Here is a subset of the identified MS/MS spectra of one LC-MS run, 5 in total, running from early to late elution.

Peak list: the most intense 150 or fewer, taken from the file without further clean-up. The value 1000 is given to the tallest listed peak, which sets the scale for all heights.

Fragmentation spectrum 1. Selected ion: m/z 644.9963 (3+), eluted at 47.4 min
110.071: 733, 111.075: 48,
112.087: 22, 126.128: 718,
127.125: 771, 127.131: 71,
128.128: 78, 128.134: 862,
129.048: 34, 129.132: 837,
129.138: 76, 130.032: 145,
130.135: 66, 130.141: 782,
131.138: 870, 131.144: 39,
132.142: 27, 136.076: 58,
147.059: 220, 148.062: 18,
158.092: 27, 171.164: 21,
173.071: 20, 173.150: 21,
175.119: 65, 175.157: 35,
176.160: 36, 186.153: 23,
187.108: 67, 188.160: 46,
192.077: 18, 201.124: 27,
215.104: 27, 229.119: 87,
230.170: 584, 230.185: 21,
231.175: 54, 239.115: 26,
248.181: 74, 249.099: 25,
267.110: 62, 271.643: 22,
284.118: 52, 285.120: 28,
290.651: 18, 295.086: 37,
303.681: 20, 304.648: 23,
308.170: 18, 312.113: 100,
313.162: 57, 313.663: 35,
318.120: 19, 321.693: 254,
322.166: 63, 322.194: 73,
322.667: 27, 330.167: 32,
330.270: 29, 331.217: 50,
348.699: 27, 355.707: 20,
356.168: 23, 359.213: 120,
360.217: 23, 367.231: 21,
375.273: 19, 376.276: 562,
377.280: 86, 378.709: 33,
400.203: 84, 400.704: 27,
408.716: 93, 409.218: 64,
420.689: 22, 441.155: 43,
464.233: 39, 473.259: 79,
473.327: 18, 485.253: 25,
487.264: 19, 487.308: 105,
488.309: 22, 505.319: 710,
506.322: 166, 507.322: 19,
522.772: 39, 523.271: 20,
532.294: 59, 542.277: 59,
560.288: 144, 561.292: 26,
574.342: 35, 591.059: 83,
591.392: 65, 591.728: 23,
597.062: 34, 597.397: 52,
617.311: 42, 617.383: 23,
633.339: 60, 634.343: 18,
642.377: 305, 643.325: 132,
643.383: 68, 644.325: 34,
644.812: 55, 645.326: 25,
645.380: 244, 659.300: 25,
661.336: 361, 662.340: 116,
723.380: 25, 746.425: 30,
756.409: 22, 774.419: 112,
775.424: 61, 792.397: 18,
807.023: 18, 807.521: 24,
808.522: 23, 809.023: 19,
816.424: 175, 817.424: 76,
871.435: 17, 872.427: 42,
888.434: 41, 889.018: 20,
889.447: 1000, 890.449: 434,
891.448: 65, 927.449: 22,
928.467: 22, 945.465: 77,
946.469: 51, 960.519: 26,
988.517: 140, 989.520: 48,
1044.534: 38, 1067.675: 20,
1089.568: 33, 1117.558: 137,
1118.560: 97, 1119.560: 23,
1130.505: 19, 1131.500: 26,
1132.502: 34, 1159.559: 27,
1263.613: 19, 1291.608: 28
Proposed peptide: [+229.1629]-ENSTLDVEC[+71.0371]HEK[+229.1629]
Reliability: very likely, 90%
Annotated peaks:
110.071 imm H
111.075 imm H+i
126.128 tag reporter
127.125 tag reporter
127.131 tag reporter
128.128 tag reporter
128.134 tag reporter
129.132 tag reporter
129.138 tag reporter
130.135 tag reporter
130.141 tag reporter
131.138 tag reporter
131.144 tag reporter
132.142 tag reporter+i
187.108 internal DV-CO
201.124 internal LD-CO
215.104 internal DV
229.119 internal LD
230.170 cleaved tag
231.175 cleaved tag+i
239.115 internal HE-CO
249.099 internal HE-H2O
267.110 internal HE
284.118 internal C[+71.0371]H-CO
312.113 internal C[+71.0371]H
321.693 y3^2
322.194 y3^2+i
330.167 internal TLD
331.217 a1
359.213 b1
360.217 b1+i
376.276 y1
377.280 y1+i
400.203 y4-NH3^2
400.704 y4-NH3^2+i
408.716 y4^2
409.218 y4^2+i
441.155 internal EC[+71.0371]H
464.233 y5-H2O^2
473.259 b2
487.308 y2-H2O
488.309 y2-H2O+i
505.319 y2
506.322 y2+i
507.322 y2+2i
522.772 y6^2
523.271 y6^2+i
532.294 a3
542.277 b3-H2O
560.288 b3
561.292 b3+i
633.339 a4
634.343 a4+i
642.377 y3
643.325 b4-H2O
643.383 y3+i
644.325 b4-H2O+i
645.326 b4-H2O+2i
661.336 b4
662.340 b4+i
746.425 a5
756.409 b5-H2O
774.419 b5
775.424 b5+i
816.424 y4
817.424 y4+i
871.435 b6-H2O
872.427 b6-NH3
889.447 b6
890.449 b6+i
891.448 b6+2i
927.449 y5-H2O
945.465 y5
946.469 y5+i
960.519 a7
988.517 b7
989.520 b7+i
1044.534 y6
1089.568 a8
1117.558 b8
1118.560 b8+i
1119.560 b8+2i
1159.559 y7
1263.613 a9
1291.608 b9

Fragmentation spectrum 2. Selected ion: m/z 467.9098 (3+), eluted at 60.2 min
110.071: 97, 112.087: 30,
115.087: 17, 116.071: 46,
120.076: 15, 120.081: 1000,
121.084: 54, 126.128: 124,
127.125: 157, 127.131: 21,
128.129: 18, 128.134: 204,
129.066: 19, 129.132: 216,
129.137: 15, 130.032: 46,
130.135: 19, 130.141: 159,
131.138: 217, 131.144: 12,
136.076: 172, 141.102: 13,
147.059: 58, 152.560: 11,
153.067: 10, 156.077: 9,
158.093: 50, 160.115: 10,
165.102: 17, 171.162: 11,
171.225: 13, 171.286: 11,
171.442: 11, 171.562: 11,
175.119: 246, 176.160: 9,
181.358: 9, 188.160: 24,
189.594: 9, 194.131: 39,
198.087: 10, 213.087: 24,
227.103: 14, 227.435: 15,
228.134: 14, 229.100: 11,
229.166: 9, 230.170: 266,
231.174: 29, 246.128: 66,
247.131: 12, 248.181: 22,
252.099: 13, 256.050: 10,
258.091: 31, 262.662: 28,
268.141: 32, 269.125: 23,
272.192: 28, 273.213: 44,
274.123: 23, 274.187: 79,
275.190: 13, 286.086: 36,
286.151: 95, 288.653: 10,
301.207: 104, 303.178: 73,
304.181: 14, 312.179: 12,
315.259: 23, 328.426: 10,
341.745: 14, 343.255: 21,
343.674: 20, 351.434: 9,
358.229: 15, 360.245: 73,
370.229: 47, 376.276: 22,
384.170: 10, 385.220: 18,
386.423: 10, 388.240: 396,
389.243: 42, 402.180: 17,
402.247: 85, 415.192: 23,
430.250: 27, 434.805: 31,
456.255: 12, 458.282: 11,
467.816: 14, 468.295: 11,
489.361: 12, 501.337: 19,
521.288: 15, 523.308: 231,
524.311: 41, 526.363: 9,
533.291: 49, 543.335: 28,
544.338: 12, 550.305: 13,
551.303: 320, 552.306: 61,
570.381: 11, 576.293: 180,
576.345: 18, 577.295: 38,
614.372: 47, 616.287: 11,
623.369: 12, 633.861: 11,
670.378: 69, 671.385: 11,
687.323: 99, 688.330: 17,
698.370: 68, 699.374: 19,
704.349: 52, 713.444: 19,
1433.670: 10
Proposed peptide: [+229.1629]-ASYFQC[+71.0371]VQR
Reliability: very likely, 90%
Annotated peaks:
112.087 imm R-NH3
120.081 imm F
121.084 imm F+i
126.128 tag reporter
127.125 tag reporter
127.131 tag reporter
128.129 tag reporter
128.134 tag reporter
129.132 tag reporter
129.137 tag reporter
130.135 tag reporter
130.141 tag reporter
131.138 tag reporter
131.144 tag reporter
136.076 imm Y
158.093 y1-NH3
175.119 y1
228.134 internal VQ
230.170 cleaved tag
231.174 cleaved tag+i
246.128 internal C[+71.0371]V-CO
247.131 internal C[+71.0371]V-CO+i
273.213 a1
274.123 internal C[+71.0371]V
286.151 y2-NH3
288.653 y4^2
301.207 b1
303.178 y2
304.181 y2+i
360.245 a2
370.229 b2-H2O
385.220 y3-NH3
388.240 b2
389.243 b2+i
402.180 internal QC[+71.0371]V
402.247 y3
523.308 a3
524.311 a3+i
533.291 b3-H2O
551.303 b3
552.306 b3+i
576.293 y4
577.295 y4+i
670.378 a4
671.385 a4+i
687.323 y5-NH3
688.330 y5-NH3+i
698.370 b4
699.374 b4+i
704.349 y5

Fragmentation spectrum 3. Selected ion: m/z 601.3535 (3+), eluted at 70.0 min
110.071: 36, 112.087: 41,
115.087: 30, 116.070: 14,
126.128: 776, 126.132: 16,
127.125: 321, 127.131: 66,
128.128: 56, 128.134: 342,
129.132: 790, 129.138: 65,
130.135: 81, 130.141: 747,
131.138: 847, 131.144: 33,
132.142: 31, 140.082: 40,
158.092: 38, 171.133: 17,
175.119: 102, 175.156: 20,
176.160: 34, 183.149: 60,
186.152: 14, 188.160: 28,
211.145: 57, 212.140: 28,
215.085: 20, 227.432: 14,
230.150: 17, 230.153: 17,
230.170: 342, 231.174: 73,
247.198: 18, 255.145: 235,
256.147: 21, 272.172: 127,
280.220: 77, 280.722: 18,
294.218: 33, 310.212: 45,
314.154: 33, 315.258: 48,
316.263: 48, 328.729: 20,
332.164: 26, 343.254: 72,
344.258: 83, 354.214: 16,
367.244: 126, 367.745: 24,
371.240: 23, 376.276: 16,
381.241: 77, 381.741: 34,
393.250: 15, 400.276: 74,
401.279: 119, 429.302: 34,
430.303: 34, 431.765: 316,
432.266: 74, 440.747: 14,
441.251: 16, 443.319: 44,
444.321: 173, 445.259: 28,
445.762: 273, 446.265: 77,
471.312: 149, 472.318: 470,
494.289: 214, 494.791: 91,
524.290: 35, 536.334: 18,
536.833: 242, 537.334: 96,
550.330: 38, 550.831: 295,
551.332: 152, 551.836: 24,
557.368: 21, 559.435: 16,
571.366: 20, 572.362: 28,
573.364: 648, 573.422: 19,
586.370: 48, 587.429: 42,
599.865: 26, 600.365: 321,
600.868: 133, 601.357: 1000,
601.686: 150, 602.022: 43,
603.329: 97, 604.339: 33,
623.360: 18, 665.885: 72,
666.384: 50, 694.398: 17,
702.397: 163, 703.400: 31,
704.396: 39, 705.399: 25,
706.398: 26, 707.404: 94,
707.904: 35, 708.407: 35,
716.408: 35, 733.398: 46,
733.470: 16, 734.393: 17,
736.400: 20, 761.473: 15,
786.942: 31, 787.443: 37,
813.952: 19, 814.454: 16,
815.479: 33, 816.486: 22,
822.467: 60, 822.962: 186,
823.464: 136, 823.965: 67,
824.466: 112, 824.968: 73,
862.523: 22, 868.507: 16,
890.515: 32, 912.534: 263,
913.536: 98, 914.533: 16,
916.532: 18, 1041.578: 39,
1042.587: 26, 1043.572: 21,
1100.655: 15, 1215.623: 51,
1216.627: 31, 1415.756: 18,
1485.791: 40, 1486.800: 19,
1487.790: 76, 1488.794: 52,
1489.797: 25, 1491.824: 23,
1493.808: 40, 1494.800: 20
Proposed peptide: [+229.1629]-K[+229.1629]C[+71.0371]EPIVMTVPR
Reliability: very likely, 90%
Annotated peaks:
112.087 imm R-NH3
126.128 tag reporter
126.132 tag reporter
127.125 tag reporter
127.131 tag reporter
128.128 tag reporter
128.134 tag reporter
129.132 tag reporter
129.138 tag reporter
130.135 tag reporter
130.141 tag reporter
131.138 tag reporter
131.144 tag reporter
132.142 tag reporter+i
158.092 y1-NH3
175.119 y1
230.170 cleaved tag
231.174 cleaved tag+i
255.145 y2-NH3
256.147 y2-NH3+i
272.172 y2
294.218 b1^2
310.212 internal PIV
314.154 internal VMT-H2O
332.164 internal VMT
354.214 y3-NH3
371.240 y3
381.241 b2^2
381.741 b2^2+i
441.251 internal PIVM
445.762 b3^2
446.265 b3^2+i
494.289 b4^2
494.791 b4^2+i
550.831 b5^2
551.332 b5^2+i
551.836 b5^2+2i
559.435 a1
587.429 b1
603.329 y5
665.885 b7^2
666.384 b7^2+i
702.397 y6
703.400 y6+i
707.404 b8-H2O^2
707.904 b8-H2O^2+i
708.407 b8-H2O^2+2i
716.408 b8^2
761.473 b2
815.479 y7
816.486 y7+i
862.523 a3
890.515 b3
912.534 y8
913.536 y8+i
914.533 y8+2i
1041.578 y9
1042.587 y9+i
1100.655 b5
1215.623 y10
1216.627 y10+i

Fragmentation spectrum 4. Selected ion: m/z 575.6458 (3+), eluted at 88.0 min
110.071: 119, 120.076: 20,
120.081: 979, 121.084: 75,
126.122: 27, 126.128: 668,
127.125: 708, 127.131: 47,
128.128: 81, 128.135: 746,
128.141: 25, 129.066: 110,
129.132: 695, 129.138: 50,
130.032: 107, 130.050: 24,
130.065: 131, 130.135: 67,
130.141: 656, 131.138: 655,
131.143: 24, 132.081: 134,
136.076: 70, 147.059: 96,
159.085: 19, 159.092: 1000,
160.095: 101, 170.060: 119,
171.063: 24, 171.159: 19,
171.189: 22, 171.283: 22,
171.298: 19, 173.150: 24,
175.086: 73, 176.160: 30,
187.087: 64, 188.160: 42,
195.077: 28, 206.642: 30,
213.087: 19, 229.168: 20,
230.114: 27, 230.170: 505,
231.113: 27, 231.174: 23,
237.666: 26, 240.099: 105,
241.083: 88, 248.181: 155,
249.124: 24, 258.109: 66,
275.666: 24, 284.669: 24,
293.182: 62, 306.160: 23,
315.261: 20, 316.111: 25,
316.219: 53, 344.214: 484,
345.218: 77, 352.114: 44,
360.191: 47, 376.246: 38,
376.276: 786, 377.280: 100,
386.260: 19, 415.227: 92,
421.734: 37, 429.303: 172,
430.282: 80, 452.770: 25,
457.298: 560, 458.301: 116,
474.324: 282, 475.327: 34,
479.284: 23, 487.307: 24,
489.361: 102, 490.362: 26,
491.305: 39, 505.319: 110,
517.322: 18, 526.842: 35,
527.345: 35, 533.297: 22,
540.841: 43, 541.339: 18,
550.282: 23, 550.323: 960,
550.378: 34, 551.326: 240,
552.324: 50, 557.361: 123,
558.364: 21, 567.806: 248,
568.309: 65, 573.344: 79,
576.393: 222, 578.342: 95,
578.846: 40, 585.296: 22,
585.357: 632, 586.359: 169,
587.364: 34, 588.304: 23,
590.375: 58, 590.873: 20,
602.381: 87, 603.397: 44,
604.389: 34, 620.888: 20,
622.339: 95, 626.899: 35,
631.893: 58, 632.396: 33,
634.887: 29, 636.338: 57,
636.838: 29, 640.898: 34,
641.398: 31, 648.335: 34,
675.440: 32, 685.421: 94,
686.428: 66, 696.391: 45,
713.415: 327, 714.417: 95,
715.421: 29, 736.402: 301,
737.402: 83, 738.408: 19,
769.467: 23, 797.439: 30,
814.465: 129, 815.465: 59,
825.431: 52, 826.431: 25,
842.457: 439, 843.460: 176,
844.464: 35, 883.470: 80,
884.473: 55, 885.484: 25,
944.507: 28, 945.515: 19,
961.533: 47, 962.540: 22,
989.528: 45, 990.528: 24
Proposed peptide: [+229.1629]-NLQQEFWC[+71.0371]K[+229.1629]
Reliability: very likely, 90%
Annotated peaks:
120.081 imm F
121.084 imm F+i
126.122 tag reporter
126.128 tag reporter
127.125 tag reporter
127.131 tag reporter
128.128 tag reporter
128.135 tag reporter
128.141 tag reporter
129.132 tag reporter
129.138 tag reporter
130.135 tag reporter
130.141 tag reporter
131.138 tag reporter
131.143 tag reporter
159.092 imm W
160.095 imm W+i
230.114 internal QE-CO
230.170 cleaved tag
231.174 cleaved tag+i
240.099 internal QE-H2O
258.109 internal QE
275.666 y2^2
316.219 a1
344.214 b1
345.218 b1+i
360.191 y3-NH3^2
376.276 y1
377.280 y1+i
429.303 a2
457.298 b2
458.301 b2+i
533.297 y2-NH3
550.323 y2
551.326 y2+i
552.324 y2+2i
557.361 a3
558.364 a3+i
585.357 b3
586.359 b3+i
587.364 b3+2i
685.421 a4
686.428 a4+i
696.391 b4-NH3
713.415 b4
714.417 b4+i
715.421 b4+2i
736.402 y3
737.402 y3+i
738.408 y3+2i
814.465 a5
815.465 a5+i
825.431 b5-NH3
826.431 b5-NH3+i
842.457 b5
843.460 b5+i
844.464 b5+2i
883.470 y4
884.473 y4+i
885.484 y4+2i
961.533 a6
962.540 a6+i
989.528 b6
990.528 b6+i

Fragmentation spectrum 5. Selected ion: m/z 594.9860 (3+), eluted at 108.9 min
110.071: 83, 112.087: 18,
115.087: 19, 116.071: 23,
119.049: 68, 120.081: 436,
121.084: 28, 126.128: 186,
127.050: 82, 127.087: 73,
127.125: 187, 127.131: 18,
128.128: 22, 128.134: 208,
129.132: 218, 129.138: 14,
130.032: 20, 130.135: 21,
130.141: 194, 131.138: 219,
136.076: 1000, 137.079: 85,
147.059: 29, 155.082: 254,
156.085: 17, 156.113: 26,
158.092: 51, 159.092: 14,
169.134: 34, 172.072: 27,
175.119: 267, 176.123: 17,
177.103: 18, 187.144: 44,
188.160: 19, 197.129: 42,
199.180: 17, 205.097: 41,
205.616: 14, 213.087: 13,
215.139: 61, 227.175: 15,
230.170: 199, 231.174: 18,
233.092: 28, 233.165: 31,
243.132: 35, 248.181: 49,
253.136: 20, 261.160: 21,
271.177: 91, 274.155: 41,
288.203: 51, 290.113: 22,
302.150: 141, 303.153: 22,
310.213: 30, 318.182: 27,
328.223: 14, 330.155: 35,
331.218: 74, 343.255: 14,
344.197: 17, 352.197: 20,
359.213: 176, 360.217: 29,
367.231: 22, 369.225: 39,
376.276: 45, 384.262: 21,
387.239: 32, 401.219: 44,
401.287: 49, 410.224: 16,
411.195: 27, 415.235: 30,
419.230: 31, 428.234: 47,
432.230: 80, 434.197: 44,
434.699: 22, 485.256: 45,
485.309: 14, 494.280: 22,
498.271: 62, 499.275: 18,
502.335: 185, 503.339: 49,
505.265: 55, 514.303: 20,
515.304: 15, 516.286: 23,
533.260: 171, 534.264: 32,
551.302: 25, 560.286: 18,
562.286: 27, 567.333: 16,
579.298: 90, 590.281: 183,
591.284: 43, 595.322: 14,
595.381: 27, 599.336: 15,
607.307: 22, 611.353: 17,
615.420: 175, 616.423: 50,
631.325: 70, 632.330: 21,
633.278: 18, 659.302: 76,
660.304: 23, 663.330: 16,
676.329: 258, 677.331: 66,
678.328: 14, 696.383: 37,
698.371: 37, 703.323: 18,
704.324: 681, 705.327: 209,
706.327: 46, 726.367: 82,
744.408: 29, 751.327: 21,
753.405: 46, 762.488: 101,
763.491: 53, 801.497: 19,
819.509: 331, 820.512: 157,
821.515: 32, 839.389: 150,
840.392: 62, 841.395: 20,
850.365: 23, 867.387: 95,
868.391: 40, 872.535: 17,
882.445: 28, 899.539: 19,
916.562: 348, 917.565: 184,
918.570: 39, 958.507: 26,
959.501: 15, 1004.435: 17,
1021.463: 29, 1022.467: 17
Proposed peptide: [+229.1629]-EC[+71.0371]GNYPGFLTILR
Reliability: very likely, 90%
Annotated peaks:
112.087 imm R-NH3
120.081 imm F
121.084 imm F+i
126.128 tag reporter
127.087 internal PG-CO
127.125 tag reporter
127.131 tag reporter
128.128 tag reporter
128.134 tag reporter
129.132 tag reporter
129.138 tag reporter
130.135 tag reporter
130.141 tag reporter
131.138 tag reporter
136.076 imm Y
137.079 imm Y+i
155.082 internal PG
156.085 internal PG+i
158.092 y1-NH3
172.072 internal GN
175.119 y1
176.123 y1+i
177.103 internal GF-CO
187.144 internal LT-CO
197.129 internal LT-H2O
199.180 internal IL-CO
205.097 internal GF
215.139 internal LT
227.175 internal IL
230.170 cleaved tag
231.174 cleaved tag+i
233.165 internal FL-CO
261.160 internal FL
271.177 y2-NH3
288.203 y2
302.150 internal PGF
303.153 internal PGF+i
310.213 internal LTI-H2O
318.182 internal GFL
328.223 internal LTI
331.218 a1
359.213 b1
360.217 b1+i
384.262 y3-NH3
401.287 y3
415.235 internal PGFL
419.230 internal GFLT
485.309 y4-NH3
502.335 y4
503.339 y4+i
505.265 a2
516.286 internal PGFLT
533.260 b2
534.264 b2+i
562.286 a3
590.281 b3
591.284 b3+i
615.420 y5
616.423 y5+i
676.329 a4
677.331 a4+i
704.324 b4
705.327 b4+i
706.327 b4+2i
762.488 y6
763.491 y6+i
801.497 y7-H2O
819.509 y7
820.512 y7+i
821.515 y7+2i
839.389 a5
840.392 a5+i
841.395 a5+2i
850.365 b5-NH3
867.387 b5
868.391 b5+i
899.539 y8-NH3
916.562 y8
917.565 y8+i
918.570 y8+2i
1004.435 b7-NH3
1021.463 b7
1022.467 b7+i
Looks chimeric with: [TMT6plex]-SDFFLEGPFM[Oxidation]PPR [z=3] - y3 369.225, b2 432.230, b3 579.298, y5 663.330, b4 726.367

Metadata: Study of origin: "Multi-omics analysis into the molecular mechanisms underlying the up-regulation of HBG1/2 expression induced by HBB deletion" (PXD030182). organism=Homo sapiens. The study asks how homozygous knockout of HBB in the human erythroid progenitor cell line HUDEP2 leads to up-regulation of HBG1/2 (fetal globin). Wild-type and HBB-knockout cells (three biological replicates each) were compared by ATAC-seq, RNA-seq, TMT-labelled proteomics and TiO2-enriched phosphoproteomics. The sample: strain: HUDEP2; material: cells; mixed conditions: wild type and HBB knockout. Enzymatic digestion was performed using trypsin. Fragmentation: HCD; instrument: LTQ Orbitrap.